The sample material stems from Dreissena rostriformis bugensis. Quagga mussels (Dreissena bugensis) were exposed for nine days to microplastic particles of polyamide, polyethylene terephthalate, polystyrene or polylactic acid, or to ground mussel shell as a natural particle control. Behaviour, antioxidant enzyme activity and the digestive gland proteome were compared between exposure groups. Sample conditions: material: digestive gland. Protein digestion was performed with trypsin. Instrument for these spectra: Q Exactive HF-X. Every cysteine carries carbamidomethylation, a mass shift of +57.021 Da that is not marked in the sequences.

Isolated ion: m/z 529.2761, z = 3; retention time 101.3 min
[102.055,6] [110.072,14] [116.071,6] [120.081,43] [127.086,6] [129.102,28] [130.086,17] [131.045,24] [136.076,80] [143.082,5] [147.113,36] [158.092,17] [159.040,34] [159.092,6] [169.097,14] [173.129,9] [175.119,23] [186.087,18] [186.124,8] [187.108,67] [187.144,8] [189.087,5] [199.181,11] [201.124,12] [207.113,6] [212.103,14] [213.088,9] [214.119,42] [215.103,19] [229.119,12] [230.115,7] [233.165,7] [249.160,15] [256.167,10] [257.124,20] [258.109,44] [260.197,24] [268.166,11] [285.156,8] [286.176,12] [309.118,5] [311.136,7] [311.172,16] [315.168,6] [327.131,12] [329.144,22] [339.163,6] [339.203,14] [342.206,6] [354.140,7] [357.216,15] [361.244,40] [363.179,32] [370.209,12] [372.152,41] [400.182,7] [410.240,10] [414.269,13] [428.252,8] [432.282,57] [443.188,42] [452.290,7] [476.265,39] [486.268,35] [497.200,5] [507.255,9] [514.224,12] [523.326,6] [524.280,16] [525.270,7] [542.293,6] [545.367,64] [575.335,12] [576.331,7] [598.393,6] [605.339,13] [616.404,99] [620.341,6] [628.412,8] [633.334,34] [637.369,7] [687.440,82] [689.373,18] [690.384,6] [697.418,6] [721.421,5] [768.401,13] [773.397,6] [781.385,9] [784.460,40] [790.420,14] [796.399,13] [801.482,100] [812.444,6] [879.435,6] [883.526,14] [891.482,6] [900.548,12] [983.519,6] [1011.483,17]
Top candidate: RSLEFYTNVLGMR [near certain]
Modified residues: none; Calculated monoisotopic mass: 1584.8082 Da; Matched intensity: 23%; Backbone bonds with an ion: 8 of 12; Protein match: lactoylglutathione lyase (DPMN_102025, A0A9D4RA83)
Peak annotations:
102.055 → imm E
120.081 → imm F
136.076 → imm Y
158.092 → y1-NH3
175.119 → y1
315.168 → internal TNV
363.179 → y3
428.252 → internal TNVL
476.265 → y4
486.268 → b4
575.335 → y5
605.339 → a5
633.334 → b5
689.373 → y6
768.401 → a6
773.397 → y7-NH3
790.420 → y7
796.399 → b6
879.435 → b7-H2O
1011.483 → b8